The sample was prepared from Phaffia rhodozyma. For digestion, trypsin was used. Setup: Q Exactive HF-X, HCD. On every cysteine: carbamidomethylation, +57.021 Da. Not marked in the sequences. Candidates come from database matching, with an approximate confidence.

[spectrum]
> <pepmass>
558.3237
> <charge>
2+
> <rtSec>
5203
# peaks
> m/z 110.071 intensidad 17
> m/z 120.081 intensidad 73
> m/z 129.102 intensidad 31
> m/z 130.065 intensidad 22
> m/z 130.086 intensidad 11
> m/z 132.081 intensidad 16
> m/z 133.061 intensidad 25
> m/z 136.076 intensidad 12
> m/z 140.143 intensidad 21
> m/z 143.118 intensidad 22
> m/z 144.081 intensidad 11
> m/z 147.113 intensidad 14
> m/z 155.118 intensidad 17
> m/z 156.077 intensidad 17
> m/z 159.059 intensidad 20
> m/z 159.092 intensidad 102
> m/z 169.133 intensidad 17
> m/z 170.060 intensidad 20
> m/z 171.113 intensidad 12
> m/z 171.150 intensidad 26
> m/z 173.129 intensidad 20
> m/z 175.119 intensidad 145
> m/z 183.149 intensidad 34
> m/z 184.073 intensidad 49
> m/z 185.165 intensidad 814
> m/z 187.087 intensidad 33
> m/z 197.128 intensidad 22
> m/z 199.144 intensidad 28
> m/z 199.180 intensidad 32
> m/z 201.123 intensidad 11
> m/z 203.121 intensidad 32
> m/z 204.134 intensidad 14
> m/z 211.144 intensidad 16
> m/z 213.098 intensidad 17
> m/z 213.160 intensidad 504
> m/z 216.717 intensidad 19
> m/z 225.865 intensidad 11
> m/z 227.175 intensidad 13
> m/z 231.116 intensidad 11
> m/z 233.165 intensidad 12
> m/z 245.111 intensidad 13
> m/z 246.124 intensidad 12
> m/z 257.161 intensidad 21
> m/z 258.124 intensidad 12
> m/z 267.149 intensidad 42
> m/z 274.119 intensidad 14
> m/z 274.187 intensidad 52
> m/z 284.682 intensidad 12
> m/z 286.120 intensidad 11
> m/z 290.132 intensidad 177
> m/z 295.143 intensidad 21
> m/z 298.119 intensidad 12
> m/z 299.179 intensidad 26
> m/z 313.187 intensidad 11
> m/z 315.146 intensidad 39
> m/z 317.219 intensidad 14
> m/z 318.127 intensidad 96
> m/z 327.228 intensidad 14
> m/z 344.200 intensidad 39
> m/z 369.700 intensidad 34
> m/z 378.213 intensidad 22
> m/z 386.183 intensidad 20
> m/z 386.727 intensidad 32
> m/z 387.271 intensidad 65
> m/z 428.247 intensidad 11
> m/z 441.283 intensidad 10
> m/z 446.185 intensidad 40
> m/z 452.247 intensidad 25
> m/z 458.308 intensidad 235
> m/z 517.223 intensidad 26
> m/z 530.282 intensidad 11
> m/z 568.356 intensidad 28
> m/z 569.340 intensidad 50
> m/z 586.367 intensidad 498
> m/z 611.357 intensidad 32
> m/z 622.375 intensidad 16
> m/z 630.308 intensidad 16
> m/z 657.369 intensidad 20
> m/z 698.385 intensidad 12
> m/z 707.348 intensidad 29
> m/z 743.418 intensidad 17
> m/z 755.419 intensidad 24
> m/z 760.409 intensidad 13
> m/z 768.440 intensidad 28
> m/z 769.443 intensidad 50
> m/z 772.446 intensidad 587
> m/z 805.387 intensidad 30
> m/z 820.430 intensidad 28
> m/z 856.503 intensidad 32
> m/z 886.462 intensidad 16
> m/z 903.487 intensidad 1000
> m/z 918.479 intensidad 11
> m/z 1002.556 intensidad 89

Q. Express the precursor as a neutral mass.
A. 1114.633 Da, from (m/z − 1.00728) × 2.

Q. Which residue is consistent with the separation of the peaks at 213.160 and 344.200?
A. A difference of 131.040 is observed; it matches methionine (M), residue mass 131.040.

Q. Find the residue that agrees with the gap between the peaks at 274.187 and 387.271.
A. The gap is 113.084, which matches leucine or isoleucine (L/I), residue mass 113.084.

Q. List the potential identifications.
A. LVMWQALVR (very high)

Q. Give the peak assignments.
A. 175.119 = y1, 274.187 = y2, 387.271 = y3, 458.308 = y4, 586.367 = y5, 772.446 = y6, 386.727 = y6++, 903.487 = y7, 452.247 = y7++, 1002.556 = y8, 213.160 = b2, 344.200 = b3, 530.282 = b4, 257.161 = y2-NH3, 441.283 = y4-NH3, 569.340 = y5-NH3, 755.419 = y6-NH3, 378.213 = y6-NH3++, 886.462 = y7-NH3, 185.165 = a2, 203.121 = internal-VM-CO, 231.116 = internal-VM, 290.132 = internal-MW-CO, 313.187 = internal-QAL, 315.146 = internal-WQ, 318.127 = internal-MW, 386.183 = internal-WQA, 446.185 = internal-MWQ, 517.223 = internal-MWQA, 159.092 = imm. W

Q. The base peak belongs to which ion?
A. That peak, m/z 903.487, is y7: the last 7 residues (MWQALVR), charge 1+.

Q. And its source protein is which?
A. Uncharacterized protein (A0A0F7SIW1), residues 238 to 246.

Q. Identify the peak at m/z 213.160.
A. m/z 213.160: b2, the first 2 residues (LV), charge 1+.

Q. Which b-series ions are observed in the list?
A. b2, b3 and b4.